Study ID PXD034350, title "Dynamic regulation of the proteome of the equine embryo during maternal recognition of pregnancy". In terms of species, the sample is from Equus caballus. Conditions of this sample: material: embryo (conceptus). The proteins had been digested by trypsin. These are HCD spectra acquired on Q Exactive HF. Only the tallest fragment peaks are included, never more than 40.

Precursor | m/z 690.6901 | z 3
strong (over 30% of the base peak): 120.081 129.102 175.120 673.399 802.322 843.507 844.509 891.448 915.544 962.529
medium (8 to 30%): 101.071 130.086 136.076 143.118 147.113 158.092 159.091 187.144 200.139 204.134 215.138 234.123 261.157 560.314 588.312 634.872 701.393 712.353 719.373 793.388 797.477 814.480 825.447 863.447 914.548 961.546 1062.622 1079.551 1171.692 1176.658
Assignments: 120.081 immonium F; 158.092 y1-NH3; 175.120 y1; 588.312 y5; 634.872 y11²⁺; 701.393 y6; 802.322 b7; 814.480 y7; 961.546 y8; 1171.692 y10
Proposed peptides:
1. (+57.02)-RC(+57.02)AADGNPPLFLLAENVR (25%)
2. RC(+57.02)AAD(+57.02)GNPPLFLLAENVR (10%)
The fragments leave the site open.
Neutral mass: 2069.048 Da